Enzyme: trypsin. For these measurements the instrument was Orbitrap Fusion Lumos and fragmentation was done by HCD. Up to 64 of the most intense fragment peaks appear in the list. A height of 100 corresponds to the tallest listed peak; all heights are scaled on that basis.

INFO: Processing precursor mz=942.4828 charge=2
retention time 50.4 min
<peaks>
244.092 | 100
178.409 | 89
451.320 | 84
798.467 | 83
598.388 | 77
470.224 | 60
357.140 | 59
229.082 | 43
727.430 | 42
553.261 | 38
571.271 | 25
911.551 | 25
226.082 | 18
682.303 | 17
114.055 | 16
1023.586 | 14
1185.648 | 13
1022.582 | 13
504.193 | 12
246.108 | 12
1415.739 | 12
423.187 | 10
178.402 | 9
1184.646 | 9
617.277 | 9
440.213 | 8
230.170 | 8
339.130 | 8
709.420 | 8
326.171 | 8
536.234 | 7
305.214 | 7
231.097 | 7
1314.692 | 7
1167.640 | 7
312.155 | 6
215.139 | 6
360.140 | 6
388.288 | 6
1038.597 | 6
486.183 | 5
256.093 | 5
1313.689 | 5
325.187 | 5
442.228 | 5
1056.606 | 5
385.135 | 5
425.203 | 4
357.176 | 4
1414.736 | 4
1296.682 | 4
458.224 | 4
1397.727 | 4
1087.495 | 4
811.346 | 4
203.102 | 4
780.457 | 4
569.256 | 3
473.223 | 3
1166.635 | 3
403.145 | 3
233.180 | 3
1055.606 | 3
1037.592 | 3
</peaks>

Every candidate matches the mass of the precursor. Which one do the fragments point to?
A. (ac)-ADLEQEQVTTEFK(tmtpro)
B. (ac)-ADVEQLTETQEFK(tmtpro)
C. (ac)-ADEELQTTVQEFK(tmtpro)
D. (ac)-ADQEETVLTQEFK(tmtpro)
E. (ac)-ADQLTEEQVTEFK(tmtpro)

(E)

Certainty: 99%
What each peak is: 244.092: DQ internal | 451.320: y1 | 598.388: y2 | 470.224: b4 | 357.140: b3 | 229.082: b2 | 727.430: y3 | 553.261: b5-H2O | 571.271: b5 | 682.303: b6-H2O | 114.055: b1 | 1184.646: y7 | 339.130: b3-H2O | 709.420: y3-H2O | 305.214: cleaved tag | 231.097: TE internal | 1314.692: y8+i | 215.139: LT internal | 360.140: TEE internal | 1313.689: y8 | 442.228: a4 | 357.176: DQL internal | 1414.736: y9 | 458.224: DQLT internal | 811.346: b7-H2O | 203.102: TE-CO internal | 473.223: LTEE internal | 1166.635: y7-H2O | 1055.606: y6 | 1037.592: y6-H2O